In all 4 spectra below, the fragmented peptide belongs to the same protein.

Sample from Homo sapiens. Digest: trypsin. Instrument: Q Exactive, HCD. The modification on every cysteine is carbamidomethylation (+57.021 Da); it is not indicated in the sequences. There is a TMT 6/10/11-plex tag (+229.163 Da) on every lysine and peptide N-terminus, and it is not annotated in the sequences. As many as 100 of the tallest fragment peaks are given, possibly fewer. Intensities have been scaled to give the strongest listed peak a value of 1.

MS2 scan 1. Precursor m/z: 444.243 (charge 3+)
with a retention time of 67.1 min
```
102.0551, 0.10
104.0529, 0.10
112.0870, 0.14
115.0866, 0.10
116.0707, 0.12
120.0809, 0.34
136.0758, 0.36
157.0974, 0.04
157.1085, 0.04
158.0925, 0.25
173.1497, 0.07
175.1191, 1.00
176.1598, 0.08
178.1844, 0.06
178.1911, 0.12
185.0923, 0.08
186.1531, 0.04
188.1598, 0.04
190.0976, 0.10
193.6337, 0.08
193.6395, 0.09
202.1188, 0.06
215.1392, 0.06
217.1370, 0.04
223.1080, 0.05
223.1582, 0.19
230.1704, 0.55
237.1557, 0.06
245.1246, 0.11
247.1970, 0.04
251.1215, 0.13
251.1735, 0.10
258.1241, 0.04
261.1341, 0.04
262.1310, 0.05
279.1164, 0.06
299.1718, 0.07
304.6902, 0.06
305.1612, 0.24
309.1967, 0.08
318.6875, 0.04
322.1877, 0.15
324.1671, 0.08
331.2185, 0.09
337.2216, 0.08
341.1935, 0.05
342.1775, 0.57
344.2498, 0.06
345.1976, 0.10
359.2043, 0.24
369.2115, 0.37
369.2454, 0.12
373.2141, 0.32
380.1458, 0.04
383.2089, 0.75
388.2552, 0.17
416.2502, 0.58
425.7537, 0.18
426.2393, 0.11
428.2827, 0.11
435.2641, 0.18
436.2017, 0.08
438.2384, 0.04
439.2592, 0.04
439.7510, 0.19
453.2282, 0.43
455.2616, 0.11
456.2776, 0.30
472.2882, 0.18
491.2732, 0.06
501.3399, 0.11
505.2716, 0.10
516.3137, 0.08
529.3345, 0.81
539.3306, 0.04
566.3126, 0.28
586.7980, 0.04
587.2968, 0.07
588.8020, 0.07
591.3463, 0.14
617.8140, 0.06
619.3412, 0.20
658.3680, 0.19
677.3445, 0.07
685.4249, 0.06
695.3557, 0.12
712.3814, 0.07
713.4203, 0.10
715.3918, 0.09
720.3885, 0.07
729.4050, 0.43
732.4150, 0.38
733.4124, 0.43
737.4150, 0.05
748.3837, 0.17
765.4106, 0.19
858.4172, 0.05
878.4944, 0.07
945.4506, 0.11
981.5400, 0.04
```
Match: RSYEIMFR [99%]
Fragment assignments: 175.1191 y1 | 322.1877 y2 | 453.2282 y3 | 566.3126 y4 | 695.3557 y5 | 858.4172 y6 | 945.4506 y7 | 193.6395 b1++ | 237.1557 b2++ | 318.6875 b3++ | 765.4106 b4 | 383.2089 b4++ | 878.4944 b5 | 439.7510 b5++ | 505.2716 b6++ | 157.1085 y1-H2O | 158.0925 y1-NH3 | 305.1612 y2-NH3 | 436.2017 y3-NH3 | 677.3445 y5-H2O | 456.2776 b2-NH3 | 619.3412 b3-NH3 | 748.3837 b4-NH3 | 737.4150 a4 | 438.2384 precursor-H2O+++ | 380.1458 int(SYE) | 102.0551 imm E | 104.0529 imm M | 112.0870 imm R-NH3 | 120.0809 imm F | 136.0758 imm Y | 230.1704 tag ion

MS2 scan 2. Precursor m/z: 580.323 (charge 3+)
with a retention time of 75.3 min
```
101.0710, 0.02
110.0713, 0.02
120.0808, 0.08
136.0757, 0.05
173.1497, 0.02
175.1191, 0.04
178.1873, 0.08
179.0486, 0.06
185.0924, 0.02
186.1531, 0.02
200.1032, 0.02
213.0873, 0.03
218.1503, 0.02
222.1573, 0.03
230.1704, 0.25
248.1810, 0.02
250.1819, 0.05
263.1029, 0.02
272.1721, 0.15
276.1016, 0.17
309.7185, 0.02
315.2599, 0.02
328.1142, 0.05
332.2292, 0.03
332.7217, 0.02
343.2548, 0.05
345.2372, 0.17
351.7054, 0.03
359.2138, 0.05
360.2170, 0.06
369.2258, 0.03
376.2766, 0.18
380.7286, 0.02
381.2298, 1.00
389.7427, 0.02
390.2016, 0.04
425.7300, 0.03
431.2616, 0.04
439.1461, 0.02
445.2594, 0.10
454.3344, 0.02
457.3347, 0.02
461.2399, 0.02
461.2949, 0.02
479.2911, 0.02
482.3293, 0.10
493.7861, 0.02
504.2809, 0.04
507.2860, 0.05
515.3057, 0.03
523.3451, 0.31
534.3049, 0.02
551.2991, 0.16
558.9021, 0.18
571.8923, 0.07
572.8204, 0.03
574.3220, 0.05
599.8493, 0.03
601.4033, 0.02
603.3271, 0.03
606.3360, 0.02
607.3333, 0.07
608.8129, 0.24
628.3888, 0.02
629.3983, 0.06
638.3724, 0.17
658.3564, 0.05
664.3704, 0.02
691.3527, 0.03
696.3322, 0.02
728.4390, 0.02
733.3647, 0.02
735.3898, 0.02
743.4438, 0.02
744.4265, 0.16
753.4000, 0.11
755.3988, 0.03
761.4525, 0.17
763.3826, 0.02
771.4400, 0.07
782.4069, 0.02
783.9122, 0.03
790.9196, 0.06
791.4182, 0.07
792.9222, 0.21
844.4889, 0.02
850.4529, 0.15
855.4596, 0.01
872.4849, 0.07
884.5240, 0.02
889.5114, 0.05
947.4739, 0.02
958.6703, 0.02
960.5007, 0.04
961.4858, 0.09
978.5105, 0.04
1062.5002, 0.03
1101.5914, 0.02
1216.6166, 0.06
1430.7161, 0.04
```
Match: LRFDQPDDFK [99%]
Fragment assignments: 376.2766 y1 | 523.3451 y2 | 638.3724 y3 | 753.4000 y4 | 850.4529 y5 | 425.7300 y5++ | 978.5105 y6 | 343.2548 b1 | 250.1819 b2++ | 761.4525 b4 | 381.2298 b4++ | 889.5114 b5 | 445.2594 b5++ | 493.7861 b6++ | 1101.5914 b7 | 551.2991 b7++ | 1216.6166 b8 | 608.8129 b8++ | 735.3898 y4-H2O | 960.5007 y6-H2O | 961.4858 y6-NH3 | 482.3293 b2-NH3 | 629.3983 b3-NH3 | 743.4438 b4-H2O | 744.4265 b4-NH3 | 872.4849 b5-NH3 | 315.2599 a1 | 574.3220 precursor-H2O+++ | 185.0924 int(PD-CO) | 213.0873 int(PD) | 263.1029 int(FD) | 328.1142 int(PDD) | 101.0710 imm Q | 120.0808 imm F | 230.1704 tag ion

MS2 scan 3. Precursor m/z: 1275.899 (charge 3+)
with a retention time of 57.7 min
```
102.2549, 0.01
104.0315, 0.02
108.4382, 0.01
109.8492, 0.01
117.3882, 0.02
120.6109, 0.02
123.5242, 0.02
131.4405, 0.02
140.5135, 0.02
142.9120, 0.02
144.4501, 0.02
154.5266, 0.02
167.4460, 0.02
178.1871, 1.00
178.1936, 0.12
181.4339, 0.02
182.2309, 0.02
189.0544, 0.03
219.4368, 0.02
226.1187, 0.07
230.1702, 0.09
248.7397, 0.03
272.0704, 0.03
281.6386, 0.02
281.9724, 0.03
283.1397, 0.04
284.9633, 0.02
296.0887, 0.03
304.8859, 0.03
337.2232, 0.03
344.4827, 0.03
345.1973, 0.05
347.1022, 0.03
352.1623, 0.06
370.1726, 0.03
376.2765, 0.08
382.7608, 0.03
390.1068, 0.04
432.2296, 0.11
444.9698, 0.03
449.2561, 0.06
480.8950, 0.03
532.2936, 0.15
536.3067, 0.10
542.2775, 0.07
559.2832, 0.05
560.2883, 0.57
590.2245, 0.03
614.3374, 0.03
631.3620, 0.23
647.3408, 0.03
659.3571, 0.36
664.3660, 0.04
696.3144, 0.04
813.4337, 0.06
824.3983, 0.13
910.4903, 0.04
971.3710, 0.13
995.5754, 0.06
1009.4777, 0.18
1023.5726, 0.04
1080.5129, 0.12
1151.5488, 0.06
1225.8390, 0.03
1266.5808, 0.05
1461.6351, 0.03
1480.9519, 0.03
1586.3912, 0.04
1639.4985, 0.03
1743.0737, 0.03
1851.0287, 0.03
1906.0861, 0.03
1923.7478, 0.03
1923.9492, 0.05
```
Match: DSQVPGPIGCNCDPQGSVSSQCDAAGQCQCK [99%]
Fragment assignments: 376.2765 y1 | 536.3067 y2 | 664.3660 y3 | 824.3983 y4 | 1009.4777 y6 | 1080.5129 y7 | 1151.5488 y8 | 1266.5808 y9 | 345.1973 b1 | 432.2296 b2 | 560.2883 b3 | 659.3571 b4 | 813.4337 b6 | 910.4903 b7 | 1023.5726 b8 | 647.3408 y3-NH3 | 542.2775 b3-H2O | 532.2936 a3 | 631.3620 a4 | 995.5754 a8 | 226.1187 int(PQ) | 283.1397 int(PQG) | 347.1022 int(CDA) | 370.1726 int(PQGS) | 390.1068 int(NCD) | 230.1702 tag ion

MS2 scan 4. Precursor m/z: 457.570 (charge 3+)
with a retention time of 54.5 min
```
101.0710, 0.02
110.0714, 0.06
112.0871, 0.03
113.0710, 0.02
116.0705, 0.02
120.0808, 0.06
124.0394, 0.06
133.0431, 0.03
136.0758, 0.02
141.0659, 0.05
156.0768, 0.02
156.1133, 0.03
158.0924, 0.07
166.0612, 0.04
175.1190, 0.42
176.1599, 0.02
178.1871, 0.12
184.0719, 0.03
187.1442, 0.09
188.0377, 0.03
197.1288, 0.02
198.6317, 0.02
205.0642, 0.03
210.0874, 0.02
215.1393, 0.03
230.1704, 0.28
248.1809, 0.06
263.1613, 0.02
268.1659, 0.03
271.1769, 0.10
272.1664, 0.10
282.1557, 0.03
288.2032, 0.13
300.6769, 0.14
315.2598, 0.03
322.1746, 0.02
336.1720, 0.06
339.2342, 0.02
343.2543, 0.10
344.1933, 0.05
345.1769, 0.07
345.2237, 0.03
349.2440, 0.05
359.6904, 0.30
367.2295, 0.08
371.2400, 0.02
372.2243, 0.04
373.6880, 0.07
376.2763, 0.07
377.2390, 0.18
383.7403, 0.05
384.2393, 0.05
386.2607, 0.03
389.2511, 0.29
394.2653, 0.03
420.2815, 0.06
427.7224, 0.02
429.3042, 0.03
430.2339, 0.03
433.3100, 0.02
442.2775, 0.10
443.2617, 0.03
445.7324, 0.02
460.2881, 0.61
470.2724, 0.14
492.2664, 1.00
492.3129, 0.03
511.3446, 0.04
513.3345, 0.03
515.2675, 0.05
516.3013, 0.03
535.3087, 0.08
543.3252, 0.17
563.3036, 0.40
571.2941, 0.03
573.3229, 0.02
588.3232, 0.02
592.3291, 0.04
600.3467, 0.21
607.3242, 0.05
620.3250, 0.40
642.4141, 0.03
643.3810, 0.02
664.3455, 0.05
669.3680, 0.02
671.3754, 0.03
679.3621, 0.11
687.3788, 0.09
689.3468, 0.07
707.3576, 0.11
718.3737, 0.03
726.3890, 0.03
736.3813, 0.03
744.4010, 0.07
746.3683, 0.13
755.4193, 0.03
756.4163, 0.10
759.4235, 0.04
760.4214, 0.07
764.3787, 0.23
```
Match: FDAGSGM[Oxidation]ATIR [99%]
Fragment assignments: 175.1190 y1 | 288.2032 y2 | 389.2511 y3 | 460.2881 y4 | 607.3242 y5 | 664.3455 y6 | 377.2390 b1 | 492.2664 b2 | 563.3036 b3 | 620.3250 b4 | 707.3576 b5 | 764.3787 b6 | 158.0924 y1-NH3 | 271.1769 y2-NH3 | 371.2400 y3-H2O | 372.2243 y3-NH3 | 442.2775 y4-H2O | 443.2617 y4-NH3 | 543.3252 y5-CH4SO | 600.3467 y6-CH4SO | 687.3788 y7-CH4SO | 744.4010 y8-CH4SO | 689.3468 b5-H2O | 746.3683 b6-H2O | 349.2440 a1 | 535.3087 a3 | 592.3291 a4 | 679.3621 a5 | 736.3813 a6 | 187.1442 int(TI-CO) | 197.1288 int(TI-H2O) | 205.0642 int(GM[Oxidation]) | 215.1393 int(TI) | 112.0871 imm R-NH3 | 120.0808 imm F | 230.1704 tag ion

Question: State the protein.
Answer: Basement membrane-specific heparan sulfate proteoglycan core protein (HSPG2, P98160).